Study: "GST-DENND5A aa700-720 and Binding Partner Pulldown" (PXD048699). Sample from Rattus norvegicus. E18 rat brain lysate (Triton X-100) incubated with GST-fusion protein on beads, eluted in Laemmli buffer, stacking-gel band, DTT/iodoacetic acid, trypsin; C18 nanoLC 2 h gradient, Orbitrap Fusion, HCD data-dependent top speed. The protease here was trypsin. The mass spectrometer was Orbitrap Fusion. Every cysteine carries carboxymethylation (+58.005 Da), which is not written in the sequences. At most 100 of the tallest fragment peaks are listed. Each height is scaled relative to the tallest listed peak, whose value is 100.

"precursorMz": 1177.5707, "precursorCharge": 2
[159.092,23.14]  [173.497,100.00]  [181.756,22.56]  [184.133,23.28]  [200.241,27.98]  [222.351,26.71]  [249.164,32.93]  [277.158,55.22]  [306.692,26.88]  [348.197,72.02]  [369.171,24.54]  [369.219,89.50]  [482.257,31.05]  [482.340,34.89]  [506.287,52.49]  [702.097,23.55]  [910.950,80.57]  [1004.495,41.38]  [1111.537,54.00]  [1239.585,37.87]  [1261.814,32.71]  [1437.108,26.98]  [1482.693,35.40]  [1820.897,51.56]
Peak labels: no ion series assigned
Top candidate: none found
Precursor neutral mass: 2353.127 Da